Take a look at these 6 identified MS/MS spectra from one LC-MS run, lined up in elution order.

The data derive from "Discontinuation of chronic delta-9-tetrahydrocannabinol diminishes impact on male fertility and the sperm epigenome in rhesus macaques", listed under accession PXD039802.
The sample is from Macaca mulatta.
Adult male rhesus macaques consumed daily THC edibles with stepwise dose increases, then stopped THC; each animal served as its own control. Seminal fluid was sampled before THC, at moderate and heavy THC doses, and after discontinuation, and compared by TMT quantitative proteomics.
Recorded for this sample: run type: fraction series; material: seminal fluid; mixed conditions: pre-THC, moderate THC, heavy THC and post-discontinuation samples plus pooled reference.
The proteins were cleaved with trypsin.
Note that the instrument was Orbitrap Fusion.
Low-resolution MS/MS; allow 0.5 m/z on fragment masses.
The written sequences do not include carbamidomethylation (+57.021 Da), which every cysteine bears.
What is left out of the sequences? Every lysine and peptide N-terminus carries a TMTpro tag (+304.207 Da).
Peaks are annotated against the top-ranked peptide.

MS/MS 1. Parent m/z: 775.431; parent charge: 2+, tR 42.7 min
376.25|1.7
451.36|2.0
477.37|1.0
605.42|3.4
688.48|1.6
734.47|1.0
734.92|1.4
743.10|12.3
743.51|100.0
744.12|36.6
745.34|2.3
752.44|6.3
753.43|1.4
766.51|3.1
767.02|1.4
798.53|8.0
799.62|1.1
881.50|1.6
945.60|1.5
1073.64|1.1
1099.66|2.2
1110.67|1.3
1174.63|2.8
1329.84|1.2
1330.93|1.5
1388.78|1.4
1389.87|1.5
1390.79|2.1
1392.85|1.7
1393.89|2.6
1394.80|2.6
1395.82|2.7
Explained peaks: 451.36 is y1+ +K, 798.53 is y4+ +PSY, 1174.63 is y7+ +TQM(ox), 376.25 is b1+ +A, 477.37 is b2+ +T, 605.42 is b3+ +Q, 752.44 is b4+ +M(ox), 1099.66 is b7+ +PSY, 734.47 is b4-H2O+, 766.51 is prec-H2O++, 753.43 is b4+ iso1, 799.62 is y4+ iso1
Top hit: ATQM(ox)PSYK (probable, 90%)
Mods: oxidation on M4; Formula: C56[13C]14H114N12[15N]4O20S

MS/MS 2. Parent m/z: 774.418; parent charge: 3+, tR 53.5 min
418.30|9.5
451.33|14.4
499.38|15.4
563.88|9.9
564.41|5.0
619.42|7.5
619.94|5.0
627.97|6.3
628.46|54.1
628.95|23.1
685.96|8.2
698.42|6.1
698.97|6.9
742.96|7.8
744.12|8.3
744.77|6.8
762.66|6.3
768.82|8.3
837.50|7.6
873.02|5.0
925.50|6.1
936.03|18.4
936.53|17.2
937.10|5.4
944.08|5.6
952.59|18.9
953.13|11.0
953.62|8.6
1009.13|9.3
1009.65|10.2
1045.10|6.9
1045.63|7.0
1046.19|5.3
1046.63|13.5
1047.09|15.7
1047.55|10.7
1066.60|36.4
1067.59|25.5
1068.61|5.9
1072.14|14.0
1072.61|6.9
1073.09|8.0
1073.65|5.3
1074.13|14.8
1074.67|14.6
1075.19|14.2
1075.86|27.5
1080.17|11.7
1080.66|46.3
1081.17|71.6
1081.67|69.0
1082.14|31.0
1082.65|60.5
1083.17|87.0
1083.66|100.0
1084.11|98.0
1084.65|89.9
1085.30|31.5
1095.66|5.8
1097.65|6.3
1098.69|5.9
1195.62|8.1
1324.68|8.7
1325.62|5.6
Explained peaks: 451.33 is y1+ +K, 499.38 is y3++ +NK, 563.88 is y4++ +E, 628.46 is y5++ +E, 685.96 is y6++ +D, 742.96 is y7++ +N, 952.59 is y10++ +CCV, 418.30 is b1+ +L, 837.50 is b4+ +CCV, 1066.60 is b6+ +ND, 1195.62 is b7+ +E, 1324.68 is b8+ +E, 936.03 is b10++ +NK, 619.42 is y5-H2O++, 1067.59 is b6+ iso1, 1325.62 is b8+ iso1
Top hit: LCCVNDEENKK (probable, 90%)
Mods: only the fixed ones; Formula: C79[13C]21H168N20[15N]6O31S2

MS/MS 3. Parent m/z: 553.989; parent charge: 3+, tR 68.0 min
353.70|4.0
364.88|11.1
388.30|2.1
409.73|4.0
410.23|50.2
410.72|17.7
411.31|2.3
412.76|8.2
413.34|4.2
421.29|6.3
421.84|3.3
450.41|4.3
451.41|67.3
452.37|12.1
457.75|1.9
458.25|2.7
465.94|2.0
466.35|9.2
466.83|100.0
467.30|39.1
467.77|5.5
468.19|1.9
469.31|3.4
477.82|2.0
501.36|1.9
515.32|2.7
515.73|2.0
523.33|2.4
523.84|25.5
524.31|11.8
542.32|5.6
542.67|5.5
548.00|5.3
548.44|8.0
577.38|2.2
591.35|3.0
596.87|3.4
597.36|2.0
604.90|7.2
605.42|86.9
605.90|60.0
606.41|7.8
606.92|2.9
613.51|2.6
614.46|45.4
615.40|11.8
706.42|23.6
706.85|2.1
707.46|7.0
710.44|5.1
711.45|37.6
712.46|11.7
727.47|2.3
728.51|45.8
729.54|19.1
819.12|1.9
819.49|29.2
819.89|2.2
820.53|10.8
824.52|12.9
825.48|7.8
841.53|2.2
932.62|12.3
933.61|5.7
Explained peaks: 451.41 is y1+ +K, 614.46 is y2+ +Y, 728.51 is y3+ +N, 364.88 is y3++, 841.53 is y4+ +L, 577.38 is b3+ +GSQ, 706.42 is b4+ +E, 819.49 is b5+ +L, 410.23 is b5++, 932.62 is b6+ +L, 466.83 is b6++, 523.84 is b7++ +N, 605.42 is b8++ +Y, 710.44 is y3-H2O+, 711.45 is y3-NH3+, 824.52 is y4-NH3+, 452.37 is y1+ iso1, 615.40 is y2+ iso1, 712.46 is y3-NH3+ iso1, 729.54 is y3+ iso1, 825.48 is y4-NH3+ iso1, 933.61 is b6+ iso1
Top hit: GSQELLNYK (secure, 99%)
Mods: only the fixed ones; Formula: C62[13C]14H124N14[15N]4O22

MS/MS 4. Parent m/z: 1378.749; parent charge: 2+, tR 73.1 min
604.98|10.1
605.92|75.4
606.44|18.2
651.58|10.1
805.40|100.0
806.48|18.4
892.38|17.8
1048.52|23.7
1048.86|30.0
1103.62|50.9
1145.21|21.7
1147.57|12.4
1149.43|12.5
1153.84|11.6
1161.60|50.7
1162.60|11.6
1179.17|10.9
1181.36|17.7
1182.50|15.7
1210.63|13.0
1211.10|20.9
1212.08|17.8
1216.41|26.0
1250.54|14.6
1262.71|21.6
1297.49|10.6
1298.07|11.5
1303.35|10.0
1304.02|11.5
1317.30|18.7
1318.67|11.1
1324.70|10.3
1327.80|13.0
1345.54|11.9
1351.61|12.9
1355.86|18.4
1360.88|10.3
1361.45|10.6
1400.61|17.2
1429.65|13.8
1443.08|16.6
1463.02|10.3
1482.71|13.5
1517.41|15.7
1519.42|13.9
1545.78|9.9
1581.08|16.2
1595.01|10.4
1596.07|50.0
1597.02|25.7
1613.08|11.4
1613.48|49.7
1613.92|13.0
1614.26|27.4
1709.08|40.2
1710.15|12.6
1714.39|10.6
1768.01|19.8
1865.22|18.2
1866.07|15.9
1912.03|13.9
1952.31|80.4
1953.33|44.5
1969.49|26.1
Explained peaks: 651.58 is y3+ +SLK, 1048.86 is y6+ +FLH, 1596.07 is y8+ +KD, 1768.01 is y10+ +GD, 1865.22 is y11+ +P, 1952.31 is y12+ +S, 805.40 is b4+, 892.38 is b5+ +S, 1161.60 is b8+ +PGD, 1709.08 is b10+ +KD, 806.48 is b4+ iso1, 1162.60 is b8+ iso1, 1597.02 is y8+ iso1, 1710.15 is b10+ iso1, 1866.07 is y11+ iso1, 1953.33 is y12+ iso1
Top hit: EQQDSPGDKDFLHSLK (secure, 99%)
Mods: only the fixed ones; Formula: C103[13C]21H197N25[15N]6O38

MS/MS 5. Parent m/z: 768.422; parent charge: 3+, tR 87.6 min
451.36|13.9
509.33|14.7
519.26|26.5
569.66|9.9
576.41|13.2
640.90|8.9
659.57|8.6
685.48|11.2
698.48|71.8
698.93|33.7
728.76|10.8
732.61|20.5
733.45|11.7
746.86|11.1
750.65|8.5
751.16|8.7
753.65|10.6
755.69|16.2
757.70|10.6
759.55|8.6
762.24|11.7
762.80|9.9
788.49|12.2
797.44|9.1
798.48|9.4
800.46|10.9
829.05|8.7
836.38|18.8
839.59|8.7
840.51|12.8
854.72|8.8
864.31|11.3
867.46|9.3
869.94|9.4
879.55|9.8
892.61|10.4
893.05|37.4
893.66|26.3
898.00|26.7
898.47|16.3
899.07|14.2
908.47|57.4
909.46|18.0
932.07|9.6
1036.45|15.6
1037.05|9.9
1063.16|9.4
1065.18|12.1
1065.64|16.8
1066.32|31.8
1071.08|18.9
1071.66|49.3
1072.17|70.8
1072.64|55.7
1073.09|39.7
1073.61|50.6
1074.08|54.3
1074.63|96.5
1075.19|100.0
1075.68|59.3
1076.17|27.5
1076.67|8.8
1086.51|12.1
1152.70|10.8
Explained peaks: 519.26 is y4+, 908.47 is y7+ +FLE, 1152.70 is y9+ +ED, 898.00 is y12++ +PIK, 509.33 is b2+ +GF, 640.90 is b6++, 698.48 is b7++ +D, 893.05 is b10++ +FLE, 1065.18 is b13++ +QSE, 909.46 is y7+ iso1
Top hit: GFPIKEDFLEQSER (probable, 90%)
Mods: only the fixed ones; Formula: C92[13C]14H165N21[15N]4O31

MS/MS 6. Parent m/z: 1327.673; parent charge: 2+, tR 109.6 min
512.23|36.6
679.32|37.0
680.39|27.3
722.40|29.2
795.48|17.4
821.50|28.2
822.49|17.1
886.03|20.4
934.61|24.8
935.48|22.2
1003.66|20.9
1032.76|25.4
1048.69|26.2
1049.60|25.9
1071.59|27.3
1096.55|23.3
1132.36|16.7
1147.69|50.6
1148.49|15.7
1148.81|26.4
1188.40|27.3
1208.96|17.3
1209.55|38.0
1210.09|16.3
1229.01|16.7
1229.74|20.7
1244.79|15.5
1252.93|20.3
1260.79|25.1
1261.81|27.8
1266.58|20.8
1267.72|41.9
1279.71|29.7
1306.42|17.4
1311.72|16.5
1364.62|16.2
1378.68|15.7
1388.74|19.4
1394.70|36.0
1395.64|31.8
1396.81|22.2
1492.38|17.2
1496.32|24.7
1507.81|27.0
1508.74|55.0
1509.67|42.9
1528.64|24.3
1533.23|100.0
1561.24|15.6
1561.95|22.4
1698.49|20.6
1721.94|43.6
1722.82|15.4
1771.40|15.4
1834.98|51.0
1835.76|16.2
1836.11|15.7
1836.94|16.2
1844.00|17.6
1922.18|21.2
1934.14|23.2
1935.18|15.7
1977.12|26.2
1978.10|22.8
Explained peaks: 679.32 is y5+, 1209.55 is y10+, 1266.58 is y11+ +G, 1394.70 is y12+ +Q, 1507.81 is y13+ +I, 1132.36 is y20++, 722.40 is b4+, 821.50 is b5+ +V, 934.61 is b6+ +L, 1048.69 is b7+ +N, 1147.69 is b8+ +V, 1260.79 is b9+ +I, 1388.74 is b10+ +Q, 1844.00 is b15-NH3+, 822.49 is b5+ iso1, 1395.64 is y12+ iso1
Top hit: SSNEVLNVIQGNTTVDELMMR (secure, 99%)
Mods: only the fixed ones; Formula: C104[13C]7H189N29[15N]2O39S2